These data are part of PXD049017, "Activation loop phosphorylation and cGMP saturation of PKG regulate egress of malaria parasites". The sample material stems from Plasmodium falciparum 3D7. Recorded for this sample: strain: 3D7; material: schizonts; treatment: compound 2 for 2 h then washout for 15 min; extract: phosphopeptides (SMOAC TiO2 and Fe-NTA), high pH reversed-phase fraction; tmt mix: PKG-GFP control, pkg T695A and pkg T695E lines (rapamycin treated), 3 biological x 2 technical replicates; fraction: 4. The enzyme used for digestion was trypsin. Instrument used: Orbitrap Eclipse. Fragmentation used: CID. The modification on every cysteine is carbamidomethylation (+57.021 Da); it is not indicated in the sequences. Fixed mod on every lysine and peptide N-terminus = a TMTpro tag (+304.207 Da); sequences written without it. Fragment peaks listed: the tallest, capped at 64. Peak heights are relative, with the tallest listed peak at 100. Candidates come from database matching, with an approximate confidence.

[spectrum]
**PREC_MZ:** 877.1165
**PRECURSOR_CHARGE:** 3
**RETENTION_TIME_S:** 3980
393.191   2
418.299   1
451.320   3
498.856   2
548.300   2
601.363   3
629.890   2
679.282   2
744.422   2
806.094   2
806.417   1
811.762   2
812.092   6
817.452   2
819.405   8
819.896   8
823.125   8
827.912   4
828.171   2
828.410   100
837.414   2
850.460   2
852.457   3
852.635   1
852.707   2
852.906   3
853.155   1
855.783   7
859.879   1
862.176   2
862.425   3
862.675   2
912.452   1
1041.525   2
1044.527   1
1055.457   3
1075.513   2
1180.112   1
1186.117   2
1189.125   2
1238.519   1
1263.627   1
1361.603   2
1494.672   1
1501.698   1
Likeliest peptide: QDALDNT(+79.97)NDM(+15.99)DLKK, probability 90%
PTMs: phosphorylation on T7 and oxidation on M10 | Calculated monoisotopic mass: 2628.3288 Da | Precursor error: -0.4 ppm | Intensity explained: 10% | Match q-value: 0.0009 | Species: Plasmodium falciparum | Observed mass: 2628.328 Da
Fragment annotation: y1 451.32, y3++ 498.86, y5++ 629.89, y7++ 744.42, y12++ 1041.53, b2 548.30, b7-H3PO4 1044.53, p-CH4SO+++ 855.78